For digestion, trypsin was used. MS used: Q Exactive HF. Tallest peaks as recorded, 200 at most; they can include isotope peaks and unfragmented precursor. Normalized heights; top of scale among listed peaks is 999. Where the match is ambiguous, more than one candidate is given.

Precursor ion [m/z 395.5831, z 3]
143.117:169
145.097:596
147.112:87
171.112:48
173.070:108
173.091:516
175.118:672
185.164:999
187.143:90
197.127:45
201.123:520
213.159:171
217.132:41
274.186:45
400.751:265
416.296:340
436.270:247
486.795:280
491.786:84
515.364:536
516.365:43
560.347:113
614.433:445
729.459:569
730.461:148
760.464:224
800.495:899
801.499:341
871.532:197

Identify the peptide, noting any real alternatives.
VLTAADVVLKR
Confidence: confident

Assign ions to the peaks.
  185.164 a2
  800.495 y7
  175.118 y1
  145.097 int TA-28
  729.459 y6
  515.364 y4
  173.091 int TA
  614.433 y5
  801.499 y7 13C
  416.296 y3
  486.795 y9^2
  400.751 y7^2
  436.270 y8^2
  871.532 y8
  213.159 b2
  730.461 y6 13C
  516.365 y4 13C